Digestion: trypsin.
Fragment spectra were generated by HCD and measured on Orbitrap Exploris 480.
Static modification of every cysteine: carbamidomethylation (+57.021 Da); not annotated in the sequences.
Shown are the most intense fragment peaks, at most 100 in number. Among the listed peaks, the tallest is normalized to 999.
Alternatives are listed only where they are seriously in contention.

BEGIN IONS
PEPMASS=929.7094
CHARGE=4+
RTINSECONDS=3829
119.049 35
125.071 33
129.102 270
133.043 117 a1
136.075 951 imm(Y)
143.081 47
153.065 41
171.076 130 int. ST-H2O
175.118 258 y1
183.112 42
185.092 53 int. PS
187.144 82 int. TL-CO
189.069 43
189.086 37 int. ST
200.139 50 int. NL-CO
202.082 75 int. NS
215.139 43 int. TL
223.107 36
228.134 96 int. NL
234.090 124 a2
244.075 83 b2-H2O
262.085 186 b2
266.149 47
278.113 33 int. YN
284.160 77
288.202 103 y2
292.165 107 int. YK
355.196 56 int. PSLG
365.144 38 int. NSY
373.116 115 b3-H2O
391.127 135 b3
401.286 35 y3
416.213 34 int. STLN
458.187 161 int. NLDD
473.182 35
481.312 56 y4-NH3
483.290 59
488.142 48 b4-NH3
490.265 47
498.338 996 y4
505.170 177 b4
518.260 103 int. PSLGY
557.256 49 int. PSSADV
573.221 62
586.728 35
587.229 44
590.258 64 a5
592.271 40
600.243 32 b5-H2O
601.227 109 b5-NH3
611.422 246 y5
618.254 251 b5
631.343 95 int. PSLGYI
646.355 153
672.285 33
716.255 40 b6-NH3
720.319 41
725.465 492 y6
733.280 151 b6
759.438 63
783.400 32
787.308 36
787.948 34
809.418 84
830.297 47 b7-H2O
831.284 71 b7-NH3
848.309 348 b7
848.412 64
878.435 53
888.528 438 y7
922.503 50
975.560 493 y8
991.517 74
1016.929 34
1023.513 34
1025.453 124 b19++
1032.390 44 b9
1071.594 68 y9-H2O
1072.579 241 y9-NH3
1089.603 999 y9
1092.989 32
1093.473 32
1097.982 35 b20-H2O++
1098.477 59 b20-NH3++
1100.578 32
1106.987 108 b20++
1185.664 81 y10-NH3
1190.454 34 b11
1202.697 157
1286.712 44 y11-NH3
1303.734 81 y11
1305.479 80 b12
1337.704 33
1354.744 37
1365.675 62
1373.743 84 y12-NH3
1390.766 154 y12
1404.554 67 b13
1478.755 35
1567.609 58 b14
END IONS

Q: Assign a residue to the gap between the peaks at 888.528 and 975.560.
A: The residue mass of serine (S) is 87.032, which matches the gap of 87.032.

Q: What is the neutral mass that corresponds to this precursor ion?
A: Neutral mass: 3714.808 Da; formula: (m/z − 1.00728) × 4.

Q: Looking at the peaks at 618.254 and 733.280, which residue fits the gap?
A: The separation is 115.026, consistent with aspartate (D) at residue mass 115.027.

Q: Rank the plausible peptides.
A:
#1 CTENLDDPSSADVYKPSLGYISTLNSYNLPILR, probability 99%

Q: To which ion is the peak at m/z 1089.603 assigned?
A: The ion at m/z 1089.603 is y9, corresponding to the last 9 residues (NSYNLPILR), charge 1+.

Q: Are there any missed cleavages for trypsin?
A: None.

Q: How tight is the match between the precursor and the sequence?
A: The theoretical value, m/z 929.7095, yields a relative error of -0.1 ppm.

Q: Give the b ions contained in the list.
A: b2, b3, b4, b5, b6, b7, b9, b11, b12, b13, b14, b19 and b20.